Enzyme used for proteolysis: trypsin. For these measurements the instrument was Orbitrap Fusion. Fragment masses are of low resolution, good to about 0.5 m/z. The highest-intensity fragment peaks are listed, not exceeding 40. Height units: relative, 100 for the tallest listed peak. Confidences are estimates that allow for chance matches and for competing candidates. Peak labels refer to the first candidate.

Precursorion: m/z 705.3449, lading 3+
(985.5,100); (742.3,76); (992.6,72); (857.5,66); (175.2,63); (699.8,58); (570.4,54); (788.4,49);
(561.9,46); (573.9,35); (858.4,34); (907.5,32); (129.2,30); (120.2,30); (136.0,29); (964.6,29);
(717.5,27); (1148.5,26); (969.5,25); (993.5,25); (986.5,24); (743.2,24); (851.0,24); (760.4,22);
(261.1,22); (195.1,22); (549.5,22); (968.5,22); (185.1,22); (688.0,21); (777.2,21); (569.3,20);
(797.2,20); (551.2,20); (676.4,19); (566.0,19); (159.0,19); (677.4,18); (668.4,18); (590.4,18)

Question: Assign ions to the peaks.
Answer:
985.5: y8+
742.3: y6+
992.6: b10+
857.5: y7+
175.2: y1+
570.4: b6+
788.4: b8+
561.9: y9++
858.4: y7+ M+1
129.2: a1+
120.2: Imm-F
717.5: b7+
993.5: b10+ M+1
986.5: y8+ M+1
743.2: y6+ M+1
760.4: a8+
968.5: y8-NH3+
797.2: b15++
668.4: y5-NH3+
590.4: y10++

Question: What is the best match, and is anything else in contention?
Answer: RGGGELFAFGHQDGYALYR [near certain, 99%]

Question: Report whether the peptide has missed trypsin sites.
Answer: 1; cleavage was missed after R1.

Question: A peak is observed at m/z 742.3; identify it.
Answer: m/z 742.3 is y6+: the last 6 residues (GYALYR), charge 1+.